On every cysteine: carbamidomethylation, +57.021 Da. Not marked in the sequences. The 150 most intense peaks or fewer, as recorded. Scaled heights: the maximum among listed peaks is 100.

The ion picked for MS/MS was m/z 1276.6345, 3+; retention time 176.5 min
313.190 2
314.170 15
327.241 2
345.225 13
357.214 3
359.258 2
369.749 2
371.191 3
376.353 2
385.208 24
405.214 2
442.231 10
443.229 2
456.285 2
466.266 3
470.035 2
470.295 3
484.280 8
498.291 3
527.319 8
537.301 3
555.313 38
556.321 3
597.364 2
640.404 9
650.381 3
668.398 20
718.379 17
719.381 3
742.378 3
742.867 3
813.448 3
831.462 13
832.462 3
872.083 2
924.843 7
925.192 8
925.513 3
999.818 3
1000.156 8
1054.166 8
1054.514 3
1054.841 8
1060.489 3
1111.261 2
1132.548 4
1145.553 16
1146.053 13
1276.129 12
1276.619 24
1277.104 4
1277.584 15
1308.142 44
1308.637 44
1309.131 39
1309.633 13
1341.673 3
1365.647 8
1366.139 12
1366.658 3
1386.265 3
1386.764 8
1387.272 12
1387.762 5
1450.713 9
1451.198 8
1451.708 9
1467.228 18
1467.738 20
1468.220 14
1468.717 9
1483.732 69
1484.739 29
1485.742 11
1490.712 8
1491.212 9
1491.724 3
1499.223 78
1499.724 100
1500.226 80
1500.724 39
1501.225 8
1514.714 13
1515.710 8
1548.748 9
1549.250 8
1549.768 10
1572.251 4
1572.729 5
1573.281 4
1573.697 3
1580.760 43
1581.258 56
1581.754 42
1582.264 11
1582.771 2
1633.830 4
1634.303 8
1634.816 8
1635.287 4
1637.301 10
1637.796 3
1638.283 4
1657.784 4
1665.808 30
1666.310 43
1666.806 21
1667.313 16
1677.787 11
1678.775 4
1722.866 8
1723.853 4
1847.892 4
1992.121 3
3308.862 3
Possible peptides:
1. AIAELGIYPAVDPLDSTSRIM(+15.99)DPNIVGNEHYDVAR (prob. 0.90)
Theoretical neutral mass: 3826.8836 Da
Intensity explained: 76%
Cleavages seen: 12 of 34
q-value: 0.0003
Source protein: ATP synthase F(1) complex catalytic subunit beta, mitochondrial (Atp5f1b, P56480)
Position in protein: 388-422
Organism: Mus musculus
Observed mass: 3826.882 Da
Identified fragments: y27++ isotope at 1499.724, y27++ 2nd isotope at 1500.226, y27++ at 1499.223, y13 at 1483.732, y28++ isotope at 1581.258, y23++ isotope at 1308.637, y23++ at 1308.142, y30++ isotope at 1666.310, y28++ at 1580.760, y28++ 2nd isotope at 1581.754, y23++ 2nd isotope at 1309.131, y27++ 3rd isotope at 1500.724, b6 at 555.313, y30++ at 1665.808, y13 isotope at 1484.739, b4 at 385.208, y30++ 2nd isotope at 1666.806, y27-CH4SO++ isotope at 1467.738, b7 at 668.398, y27-CH4SO++ at 1467.228, y20++ at 1145.553, y30++ 3rd isotope at 1667.313, int(IAE) at 314.170, y20++ isotope at 1146.053, y23++ 3rd isotope at 1309.633, y3 at 345.225, b8 at 831.462, y23-CH4SO++ at 1276.129, y24++ isotope at 1366.139, y13 2nd isotope at 1485.742, y28++ 3rd isotope at 1582.264, y29++ at 1637.301, y27-NH3++ isotope at 1491.212, y26++ at 1450.713, y28-CH4SO++ at 1548.748, a7 at 640.404, y24++ at 1365.647, a6 at 527.319, y28-CH4SO++ isotope at 1549.250, y27-NH3++ at 1490.712, y28-NH3++ at 1572.251, b8-H2O at 813.448, y9 at 1060.489, int(AELG) at 371.191, y13++ at 742.378, y27-NH3++ 2nd isotope at 1491.724, b8 isotope at 832.462, b6 isotope at 556.321, b5 at 498.291, y29++ isotope at 1637.796, a4 at 357.214, b7-H2O at 650.381, a5 at 470.295, b6-H2O at 537.301, y4-NH3 at 443.229

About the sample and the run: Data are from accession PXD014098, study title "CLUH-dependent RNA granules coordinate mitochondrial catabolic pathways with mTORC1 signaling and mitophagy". The sample is from Mus musculus. The sample: material: primary hepatocytes; genotype: liver-specific Cluh knockout. Proteolytic enzyme: trypsin. The mass spectrometer used was Q Exactive, with HCD as the fragmentation method.